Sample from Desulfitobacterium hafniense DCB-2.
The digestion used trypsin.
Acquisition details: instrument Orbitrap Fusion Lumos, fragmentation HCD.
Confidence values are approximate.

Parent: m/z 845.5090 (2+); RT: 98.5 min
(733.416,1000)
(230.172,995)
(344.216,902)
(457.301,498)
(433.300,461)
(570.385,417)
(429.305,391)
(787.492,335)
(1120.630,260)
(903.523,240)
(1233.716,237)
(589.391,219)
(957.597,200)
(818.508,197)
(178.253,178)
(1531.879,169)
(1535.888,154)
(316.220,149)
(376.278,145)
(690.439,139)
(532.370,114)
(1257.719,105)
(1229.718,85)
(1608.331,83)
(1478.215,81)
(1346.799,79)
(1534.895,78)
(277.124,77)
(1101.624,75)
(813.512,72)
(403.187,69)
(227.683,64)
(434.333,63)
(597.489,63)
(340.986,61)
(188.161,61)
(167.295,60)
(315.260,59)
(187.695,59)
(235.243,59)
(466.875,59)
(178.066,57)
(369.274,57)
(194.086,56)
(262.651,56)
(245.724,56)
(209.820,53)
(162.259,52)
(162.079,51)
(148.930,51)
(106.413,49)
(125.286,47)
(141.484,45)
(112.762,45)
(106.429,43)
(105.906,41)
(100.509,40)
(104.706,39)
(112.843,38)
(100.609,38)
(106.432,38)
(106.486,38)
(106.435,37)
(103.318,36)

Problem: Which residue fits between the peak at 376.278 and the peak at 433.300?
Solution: A gap of 57.022 fits glycine (G), residue mass 57.021.

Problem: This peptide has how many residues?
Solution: The peptide has 12 residues.

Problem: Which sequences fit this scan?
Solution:
#1 [TMT6plex]-NILM[Dioxidation]IGPTGVGK[TMT6plex]	0.90

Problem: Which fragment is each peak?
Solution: 733.416: b4, 230.172: cleaved tag, 344.216: b1, 457.301: b2, 433.300: y2, 570.385: b3, 429.305: a2, 787.492: y6, 1120.630: y9, 903.523: b6, 1233.716: y10, 589.391: y4, 957.597: y8, 316.220: a1, 376.278: y1, 690.439: y5, 532.370: y3, 1257.719: b10, 1229.718: a10, 1346.799: y11, 277.124: int(LM[Dioxidation]), 1101.624: b8

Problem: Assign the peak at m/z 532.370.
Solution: The identity of the m/z 532.370 peak is y3: the last 3 residues (VGK), charge 1+.